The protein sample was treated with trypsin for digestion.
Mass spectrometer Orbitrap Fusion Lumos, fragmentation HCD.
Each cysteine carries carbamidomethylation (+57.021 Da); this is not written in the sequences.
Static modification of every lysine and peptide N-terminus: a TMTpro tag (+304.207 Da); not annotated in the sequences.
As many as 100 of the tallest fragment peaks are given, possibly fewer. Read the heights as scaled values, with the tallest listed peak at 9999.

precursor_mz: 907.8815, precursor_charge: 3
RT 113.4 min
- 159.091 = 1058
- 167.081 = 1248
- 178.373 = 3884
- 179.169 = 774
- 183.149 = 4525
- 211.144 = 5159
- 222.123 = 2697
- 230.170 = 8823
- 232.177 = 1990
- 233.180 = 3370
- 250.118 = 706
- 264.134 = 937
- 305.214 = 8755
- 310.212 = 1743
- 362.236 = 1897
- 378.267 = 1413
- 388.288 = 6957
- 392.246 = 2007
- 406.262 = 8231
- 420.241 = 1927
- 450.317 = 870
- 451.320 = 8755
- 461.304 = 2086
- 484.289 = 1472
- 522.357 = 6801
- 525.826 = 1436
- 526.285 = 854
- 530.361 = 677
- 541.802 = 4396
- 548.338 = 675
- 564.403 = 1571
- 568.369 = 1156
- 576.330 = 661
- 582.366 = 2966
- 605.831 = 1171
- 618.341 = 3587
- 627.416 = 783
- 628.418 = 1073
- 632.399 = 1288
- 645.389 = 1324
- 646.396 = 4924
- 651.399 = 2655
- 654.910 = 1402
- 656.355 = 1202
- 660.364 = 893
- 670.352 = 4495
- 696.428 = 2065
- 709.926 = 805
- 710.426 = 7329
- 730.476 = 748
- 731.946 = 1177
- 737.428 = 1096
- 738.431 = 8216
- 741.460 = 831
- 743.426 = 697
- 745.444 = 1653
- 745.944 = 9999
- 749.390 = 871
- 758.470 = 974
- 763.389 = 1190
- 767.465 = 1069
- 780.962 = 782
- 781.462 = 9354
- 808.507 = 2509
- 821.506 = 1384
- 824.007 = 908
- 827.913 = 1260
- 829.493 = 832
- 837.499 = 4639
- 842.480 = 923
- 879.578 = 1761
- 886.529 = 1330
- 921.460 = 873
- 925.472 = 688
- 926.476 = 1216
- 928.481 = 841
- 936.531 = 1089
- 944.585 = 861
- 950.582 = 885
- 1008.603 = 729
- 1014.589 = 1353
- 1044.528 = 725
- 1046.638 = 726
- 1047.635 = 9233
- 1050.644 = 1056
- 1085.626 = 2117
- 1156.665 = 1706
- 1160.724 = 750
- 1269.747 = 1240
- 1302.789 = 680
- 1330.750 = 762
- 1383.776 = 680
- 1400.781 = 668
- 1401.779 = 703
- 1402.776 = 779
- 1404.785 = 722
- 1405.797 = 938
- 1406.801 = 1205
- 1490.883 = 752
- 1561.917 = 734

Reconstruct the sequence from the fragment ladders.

For precursor m/z 907.8815 and charge 3+: neutral mass 2720.623 Da.

The y series is read from the C-terminus and starts from water plus a proton (19.018):
y1 451.320: +432.302 = K(+304.21)
y2 522.357: +71.037 = A
y3 651.399: +129.042 = E
y4 738.431: +87.032 = S
y5 837.499: +99.068 = V
y6 950.582: +113.083 = L/I
y7 1047.635: +97.053 = P
y8 1160.724: +113.089 = L/I
y10 1302.789: +142.065 = tentatively A + A
Last y ion to MH+: 1418.84 = residues not identified by this step

We read the b series from the N-terminus, starting from a proton (1.007):
b1 406.262: +405.255 = T with the terminal +304.21
b3 618.341: +212.079 = tentatively D + P, order unknown
b4 1050.644: +432.303 = K(+304.21)
b ion 1490.883: +440.239 = residues not identified by this step
b ion 1561.917: +71.034 = A

Between the cleavages of b 1050.644 and y 1302.789, by the precursor mass: 369.20 = residues not identified by this step
Between the cleavages of b 1490.883 and y 1302.789, by the precursor mass: 71.03 = A

Putting the steps together: T{212.079}K{369.20}AALPLVSEAK. This is not a full sequence. I and L are not distinguished.

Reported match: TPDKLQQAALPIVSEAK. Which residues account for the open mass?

- PD: calculated 212.080, observed 212.079
- LQQ: calculated 369.201, observed 369.20
Calculated mass 2720.626 Da; observed 2720.623 Da.

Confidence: 99%
Explained peaks:
* 451.320 = y1
* 522.357 = y2
* 651.399 = y3
* 738.431 = y4
* 837.499 = y5
* 950.582 = y6
* 1047.635 = y7
* 1160.724 = y8
* 1302.789 = y10
* 406.262 = b1
* 618.341 = b3
* 1050.644 = b4
* 525.826 = b4++
* 582.366 = b5++
* 646.396 = b6++
* 710.426 = b7++
* 1490.883 = b8
* 745.944 = b8++
* 1561.917 = b9
* 781.462 = b9++
* 886.529 = b11++
* 737.428 = b8-NH3++
* 829.493 = b10-NH3++
* 378.267 = a1
* 183.149 = internal LP-CO
* 211.144 = internal LP
* 310.212 = internal PIV
* 526.285 = internal PIVSE
* 548.338 = internal DK
* 645.389 = internal PDK
* 758.470 = internal PDKL
* 1014.589 = internal PDKLQQ
* 305.214 = whole tag